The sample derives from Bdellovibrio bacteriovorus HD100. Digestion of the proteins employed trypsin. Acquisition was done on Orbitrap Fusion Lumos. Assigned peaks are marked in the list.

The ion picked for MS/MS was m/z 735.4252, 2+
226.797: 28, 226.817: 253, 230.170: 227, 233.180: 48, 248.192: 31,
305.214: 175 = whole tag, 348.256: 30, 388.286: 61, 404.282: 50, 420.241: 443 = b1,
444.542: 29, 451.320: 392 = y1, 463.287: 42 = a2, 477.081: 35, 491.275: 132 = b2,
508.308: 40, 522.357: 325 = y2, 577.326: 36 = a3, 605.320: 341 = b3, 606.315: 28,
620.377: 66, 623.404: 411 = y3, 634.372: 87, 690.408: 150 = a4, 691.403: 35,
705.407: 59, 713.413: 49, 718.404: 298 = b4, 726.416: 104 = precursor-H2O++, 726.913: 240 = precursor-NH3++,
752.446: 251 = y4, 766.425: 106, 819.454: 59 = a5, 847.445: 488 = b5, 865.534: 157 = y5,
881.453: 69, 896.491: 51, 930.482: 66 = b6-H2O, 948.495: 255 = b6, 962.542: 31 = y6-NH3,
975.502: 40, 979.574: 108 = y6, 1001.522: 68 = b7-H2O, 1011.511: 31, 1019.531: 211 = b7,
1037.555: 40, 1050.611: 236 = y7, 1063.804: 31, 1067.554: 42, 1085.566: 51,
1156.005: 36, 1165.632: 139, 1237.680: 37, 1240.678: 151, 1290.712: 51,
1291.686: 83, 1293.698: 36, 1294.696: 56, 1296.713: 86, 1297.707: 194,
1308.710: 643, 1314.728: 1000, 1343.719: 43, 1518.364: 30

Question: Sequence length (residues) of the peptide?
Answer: It has 8 residues.

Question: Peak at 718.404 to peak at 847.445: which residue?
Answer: Taking the difference yields 129.041, in agreement with glutamate (E), residue mass 129.043.

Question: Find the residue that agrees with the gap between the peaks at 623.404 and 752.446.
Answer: Between the peaks lies a gap of 129.042, matching glutamate (E), for which the residue mass is 129.043.

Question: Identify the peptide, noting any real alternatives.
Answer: [+304.2071]-DANLETAK[+304.2071] (prob. 99%)